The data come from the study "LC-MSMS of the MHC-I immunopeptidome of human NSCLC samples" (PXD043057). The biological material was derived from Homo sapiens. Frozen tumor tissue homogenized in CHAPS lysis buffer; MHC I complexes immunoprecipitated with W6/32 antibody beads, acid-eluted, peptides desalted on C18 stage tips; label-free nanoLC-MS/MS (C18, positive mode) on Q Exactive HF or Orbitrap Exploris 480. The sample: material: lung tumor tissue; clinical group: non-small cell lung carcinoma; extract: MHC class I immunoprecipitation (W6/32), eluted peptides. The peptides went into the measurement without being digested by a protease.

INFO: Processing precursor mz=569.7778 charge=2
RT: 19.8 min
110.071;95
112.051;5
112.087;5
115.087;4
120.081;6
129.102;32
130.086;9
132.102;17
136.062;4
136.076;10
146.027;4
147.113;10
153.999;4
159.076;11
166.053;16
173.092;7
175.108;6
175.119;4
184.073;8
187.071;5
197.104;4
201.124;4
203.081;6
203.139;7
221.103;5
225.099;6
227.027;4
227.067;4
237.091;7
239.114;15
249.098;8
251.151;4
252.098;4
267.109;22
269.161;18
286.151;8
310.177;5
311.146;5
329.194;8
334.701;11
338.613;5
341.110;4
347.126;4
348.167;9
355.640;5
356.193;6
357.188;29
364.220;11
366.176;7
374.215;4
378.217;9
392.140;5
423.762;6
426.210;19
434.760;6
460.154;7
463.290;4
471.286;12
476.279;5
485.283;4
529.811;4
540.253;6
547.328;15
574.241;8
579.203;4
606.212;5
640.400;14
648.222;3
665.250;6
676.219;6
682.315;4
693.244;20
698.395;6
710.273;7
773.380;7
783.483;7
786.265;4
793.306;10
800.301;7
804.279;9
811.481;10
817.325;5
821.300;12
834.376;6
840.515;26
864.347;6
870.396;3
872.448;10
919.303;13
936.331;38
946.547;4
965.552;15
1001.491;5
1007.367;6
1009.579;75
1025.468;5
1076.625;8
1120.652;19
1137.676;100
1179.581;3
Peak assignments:
132.102 → y1+
269.161 → y2+
356.193 → y3+
773.380 → y7+
872.448 → y8+
1001.491 → y9+
267.109 → b2+
366.176 → b3+
682.315 → b6+
870.396 → b8+
251.151 → y2-H2O+
249.098 → b2-H2O+
348.167 → b3-H2O+
239.114 → a2+
110.071 → H immonium
Top hit: HEVTSQTSHL (confidence 99%)
Modified residues: none; Formula: C47H75N15O18; Monoisotopic mass: 1137.5415 Da; Error: -0.4 ppm; Intensity explained: 21%; Bond coverage: 7 of 9; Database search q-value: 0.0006; Observed mass: 1137.541 Da; Order not shown by the fragments: T4-Q6